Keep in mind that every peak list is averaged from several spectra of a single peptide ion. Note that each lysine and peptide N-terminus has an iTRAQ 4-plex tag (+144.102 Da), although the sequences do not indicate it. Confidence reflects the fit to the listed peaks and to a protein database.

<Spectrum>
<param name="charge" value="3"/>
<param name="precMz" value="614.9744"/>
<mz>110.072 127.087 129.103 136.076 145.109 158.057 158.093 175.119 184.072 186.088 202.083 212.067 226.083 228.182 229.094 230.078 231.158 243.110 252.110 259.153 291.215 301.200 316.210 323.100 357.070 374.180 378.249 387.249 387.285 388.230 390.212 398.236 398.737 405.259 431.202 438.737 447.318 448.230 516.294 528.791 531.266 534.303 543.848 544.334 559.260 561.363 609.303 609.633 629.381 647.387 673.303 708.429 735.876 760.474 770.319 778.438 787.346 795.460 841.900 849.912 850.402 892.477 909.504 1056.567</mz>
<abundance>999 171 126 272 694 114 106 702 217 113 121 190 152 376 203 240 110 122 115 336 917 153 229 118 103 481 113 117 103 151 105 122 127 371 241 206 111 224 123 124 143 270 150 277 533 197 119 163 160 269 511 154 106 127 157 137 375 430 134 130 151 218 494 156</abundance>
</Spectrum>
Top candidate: NDGQNNFNSFNKR
Estimated probability: 99%
Theoretical neutral mass: 1841.9012 Da
Share of listed intensity explained: 46%
Cleavages seen: 12 of 12
Peak identities: 175.119 y1 +R; 447.318 y2 +K; 561.363 y3 +N; 708.429 y4 +F; 795.460 y5 +S; 398.236 y5(2+); 909.504 y6 +N; 1056.567 y7 +F; 528.791 y7(2+); 259.153 b1 +N; 374.180 b2 +D; 431.202 b3 +G; 559.260 b4 +Q; 673.303 b5 +N; 787.346 b6 +N; 158.093 y1-NH3; 544.334 y3-NH3; 778.438 y5-NH3; 892.477 y6-NH3; 770.319 b6-NH3; 231.158 a1; 531.266 a4; 609.303 precursor-NH3(3+); 145.109 tag ion; 609.633 precursor-NH3(3+)+i

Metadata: The sample is from Plasmodium falciparum. Fragmentation used: HCD.